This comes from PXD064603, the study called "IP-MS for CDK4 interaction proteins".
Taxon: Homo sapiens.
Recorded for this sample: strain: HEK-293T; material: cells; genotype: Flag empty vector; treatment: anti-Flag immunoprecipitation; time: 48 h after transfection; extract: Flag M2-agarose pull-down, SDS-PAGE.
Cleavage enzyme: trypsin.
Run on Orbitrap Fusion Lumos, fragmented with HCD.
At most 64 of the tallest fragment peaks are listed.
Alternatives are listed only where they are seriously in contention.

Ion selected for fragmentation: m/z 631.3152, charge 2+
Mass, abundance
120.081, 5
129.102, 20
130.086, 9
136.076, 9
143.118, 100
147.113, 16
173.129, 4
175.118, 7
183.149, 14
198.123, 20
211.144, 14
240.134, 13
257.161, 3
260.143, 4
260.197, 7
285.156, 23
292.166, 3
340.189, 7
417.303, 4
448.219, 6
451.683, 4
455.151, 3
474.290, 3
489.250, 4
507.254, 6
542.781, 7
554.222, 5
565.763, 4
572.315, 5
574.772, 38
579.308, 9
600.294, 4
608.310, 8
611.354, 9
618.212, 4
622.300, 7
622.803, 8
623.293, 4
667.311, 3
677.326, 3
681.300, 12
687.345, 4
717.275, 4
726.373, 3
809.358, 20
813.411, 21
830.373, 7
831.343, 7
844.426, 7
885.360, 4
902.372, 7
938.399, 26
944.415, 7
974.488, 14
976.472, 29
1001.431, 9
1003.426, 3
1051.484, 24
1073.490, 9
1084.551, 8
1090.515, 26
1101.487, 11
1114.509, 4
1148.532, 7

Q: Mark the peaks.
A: y1 175.118, a2 183.149, b2 211.144, PLE internal 340.189, y5 507.254, y10-H2O++ 565.763, y10++ 574.772, precursor-H2O++ 622.300, precursor-NH3++ 622.803, y6 681.300, y7 809.358, y8 938.399, y9 1051.484, y10 1148.532

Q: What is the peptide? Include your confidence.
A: LPLEQC[Propionamide]TGSSR
Probability: 90%